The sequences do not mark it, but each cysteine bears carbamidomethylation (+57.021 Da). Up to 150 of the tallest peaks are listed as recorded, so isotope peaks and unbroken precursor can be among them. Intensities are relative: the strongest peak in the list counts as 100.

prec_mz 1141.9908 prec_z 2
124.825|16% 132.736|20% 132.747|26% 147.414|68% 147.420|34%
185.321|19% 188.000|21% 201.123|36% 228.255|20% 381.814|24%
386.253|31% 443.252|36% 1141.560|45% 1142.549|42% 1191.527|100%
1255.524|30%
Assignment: TVLEYYSGDPDEDAYDM[Oxidation]RK
Assignment confidence: uncertain, 60%
Observed mass: 2281.967 Da
Fragment matches: 1191.527: y10-CH4SO; 443.252: b4; 201.123: b2; 386.253: y3-CH4SO; 1255.524: y10

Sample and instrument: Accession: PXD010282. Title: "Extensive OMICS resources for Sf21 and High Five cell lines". Species in the dataset: Spodoptera frugiperda and Trichoplusia ni. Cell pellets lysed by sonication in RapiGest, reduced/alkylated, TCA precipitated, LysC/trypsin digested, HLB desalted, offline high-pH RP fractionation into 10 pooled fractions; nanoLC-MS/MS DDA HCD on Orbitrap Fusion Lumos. Enzymatic digestion was performed using trypsin. Multiply charged fragments may be listed at their singly charged m/z, since the data were charge-deconvoluted.